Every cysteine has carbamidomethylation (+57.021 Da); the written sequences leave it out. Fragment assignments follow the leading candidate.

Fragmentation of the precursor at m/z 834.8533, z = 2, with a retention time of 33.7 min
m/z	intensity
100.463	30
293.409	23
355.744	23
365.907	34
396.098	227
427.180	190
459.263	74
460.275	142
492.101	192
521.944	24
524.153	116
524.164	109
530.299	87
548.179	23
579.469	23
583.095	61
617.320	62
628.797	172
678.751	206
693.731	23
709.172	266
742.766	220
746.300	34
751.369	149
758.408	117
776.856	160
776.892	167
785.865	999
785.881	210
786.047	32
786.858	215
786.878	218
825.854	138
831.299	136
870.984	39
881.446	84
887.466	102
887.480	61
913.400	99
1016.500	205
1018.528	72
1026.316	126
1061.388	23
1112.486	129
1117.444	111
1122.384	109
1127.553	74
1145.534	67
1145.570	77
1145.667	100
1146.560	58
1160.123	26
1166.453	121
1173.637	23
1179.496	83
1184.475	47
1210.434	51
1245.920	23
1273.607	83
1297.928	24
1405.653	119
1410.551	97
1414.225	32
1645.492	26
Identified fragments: {"459.263": "y5", "530.299": "y6 +A", "758.408": "y8 +DL", "887.466": "y9 +E", "1016.500": "y10 +E", "1145.534": "y11 +E", "1273.607": "y12 +Q", "396.098": "b3 +S[Phospho]PM", "524.153": "b4 +Q", "1026.316": "b8", "1210.434": "b10 +LA", "1127.553": "y11-18", "628.797": "y12-17^2", "1122.384": "b9-17", "785.865": "precursor-98^2", "825.854": "precursor-18^2"}
Peptide: S[Phospho]PMQEEEDLAAGVGR
P(correct): 0.99
PTMs: phosphorylation on S1; Intensity explained: 38%; Cleavages seen: 8 of 14; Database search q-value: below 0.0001; Protein match: Ubiquitin carboxyl-terminal hydrolase BAP1 (BAP1, Q92560); Location: 369-383; Taxon: Homo sapiens; Observed mass: 1667.692 Da

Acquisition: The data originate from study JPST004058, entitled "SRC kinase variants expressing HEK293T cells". Sampled organism(s): Homo sapiens. Conditions of this sample: strain: HEK293T; material: cell lysate; extract: TiO2 phosphopeptide enrichment; genotype: GFP only (control). The proteins had been digested by trypsin.